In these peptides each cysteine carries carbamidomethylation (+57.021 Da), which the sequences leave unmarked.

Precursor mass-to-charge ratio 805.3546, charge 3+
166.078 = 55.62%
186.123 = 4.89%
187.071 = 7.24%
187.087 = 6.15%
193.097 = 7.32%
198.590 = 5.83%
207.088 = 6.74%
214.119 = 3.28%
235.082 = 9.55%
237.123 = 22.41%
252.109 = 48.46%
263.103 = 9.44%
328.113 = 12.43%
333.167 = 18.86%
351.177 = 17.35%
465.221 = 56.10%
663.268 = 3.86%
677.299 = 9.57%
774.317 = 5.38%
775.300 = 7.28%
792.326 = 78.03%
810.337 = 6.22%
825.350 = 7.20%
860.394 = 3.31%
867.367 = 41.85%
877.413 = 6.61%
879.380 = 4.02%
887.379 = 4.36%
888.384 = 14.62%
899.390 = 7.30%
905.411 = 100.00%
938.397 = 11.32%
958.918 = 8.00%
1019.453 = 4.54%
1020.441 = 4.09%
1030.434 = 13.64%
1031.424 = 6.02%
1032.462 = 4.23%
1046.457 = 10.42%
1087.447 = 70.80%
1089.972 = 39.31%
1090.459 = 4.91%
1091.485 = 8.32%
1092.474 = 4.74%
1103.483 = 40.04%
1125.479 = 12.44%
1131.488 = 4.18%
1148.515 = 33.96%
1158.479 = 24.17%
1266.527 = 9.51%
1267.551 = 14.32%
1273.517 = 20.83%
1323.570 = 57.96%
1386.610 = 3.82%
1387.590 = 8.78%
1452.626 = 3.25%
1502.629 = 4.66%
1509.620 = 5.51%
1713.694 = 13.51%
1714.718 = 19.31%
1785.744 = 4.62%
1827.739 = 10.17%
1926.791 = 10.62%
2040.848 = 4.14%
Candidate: HNVNPDDLWGYGFRDEFDAF
Probability correct: 0.99
Precursor mass error: +0.8 ppm
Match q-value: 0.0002
Source protein: Amidase domain-containing protein (SMACR_07005, A0A8S8ZT19)
Protein's organism: Sordaria macrospora
Peptide ends: one end was not made by the enzyme
Order taken from the database: H1-N2, P5-D6, R14-D18, A19-F20
Peak identities: y2+ +AF (237.123), y7+ (899.390), y8+ +F (1046.457), y9+ +G (1103.483), y10+ +Y (1266.527), y11+ +G (1323.570), b2+ +HN (252.109), b3+ +V (351.177), b4+ +N (465.221), b6+ +PD (677.299), b7+ +D (792.326), b8+ +L (905.411), b9+ +W (1091.485), b10+ +G (1148.515), b2-NH3+ (235.082), b3-H2O+ (333.167), b7-H2O+ (774.317), b7-NH3+ (775.300), b8-NH3+ (888.384), b10-NH3+ (1131.488), a8+ (877.413), int NV-CO (186.123), int DA (187.071), int NV (214.119), int FD (263.103), int PDD (328.113)

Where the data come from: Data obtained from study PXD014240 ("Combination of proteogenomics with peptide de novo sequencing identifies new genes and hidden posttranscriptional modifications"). Derived from Sordaria macrospora. The protease used was trypsin.